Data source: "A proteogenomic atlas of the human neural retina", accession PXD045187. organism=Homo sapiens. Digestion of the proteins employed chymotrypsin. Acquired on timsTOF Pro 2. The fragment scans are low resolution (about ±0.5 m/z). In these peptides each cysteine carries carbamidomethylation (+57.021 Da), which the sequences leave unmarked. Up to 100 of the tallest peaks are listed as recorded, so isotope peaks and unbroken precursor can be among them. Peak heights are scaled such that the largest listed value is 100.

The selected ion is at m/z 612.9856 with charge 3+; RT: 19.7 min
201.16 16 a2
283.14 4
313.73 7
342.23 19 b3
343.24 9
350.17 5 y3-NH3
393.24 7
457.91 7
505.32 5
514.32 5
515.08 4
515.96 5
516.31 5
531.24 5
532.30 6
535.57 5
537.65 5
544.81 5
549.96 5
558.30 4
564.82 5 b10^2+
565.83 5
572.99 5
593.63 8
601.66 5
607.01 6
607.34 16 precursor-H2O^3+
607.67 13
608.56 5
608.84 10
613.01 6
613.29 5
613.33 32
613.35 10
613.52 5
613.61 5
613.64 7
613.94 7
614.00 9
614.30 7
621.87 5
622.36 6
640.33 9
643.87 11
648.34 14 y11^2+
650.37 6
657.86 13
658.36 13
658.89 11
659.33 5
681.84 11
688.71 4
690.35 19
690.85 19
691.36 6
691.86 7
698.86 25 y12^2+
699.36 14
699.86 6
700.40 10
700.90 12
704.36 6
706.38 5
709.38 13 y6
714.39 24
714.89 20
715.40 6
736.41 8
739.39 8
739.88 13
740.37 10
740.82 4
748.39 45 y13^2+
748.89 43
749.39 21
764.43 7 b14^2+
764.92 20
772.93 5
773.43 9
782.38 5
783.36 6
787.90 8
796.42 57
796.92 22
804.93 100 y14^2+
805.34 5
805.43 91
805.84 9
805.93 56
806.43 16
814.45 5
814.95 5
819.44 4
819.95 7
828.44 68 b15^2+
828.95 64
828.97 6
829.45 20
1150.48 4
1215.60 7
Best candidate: DILVTKDNQTRSVGQY (confident)
Modifications: none
Precursor mass error: -1.5 ppm
Matched intensity: 24%
Protein match: cAMP-dependent protein kinase type II-alpha regulatory subunit (PRKAR2A, P13861)
Location: 185-200
Protein's organism: Homo sapiens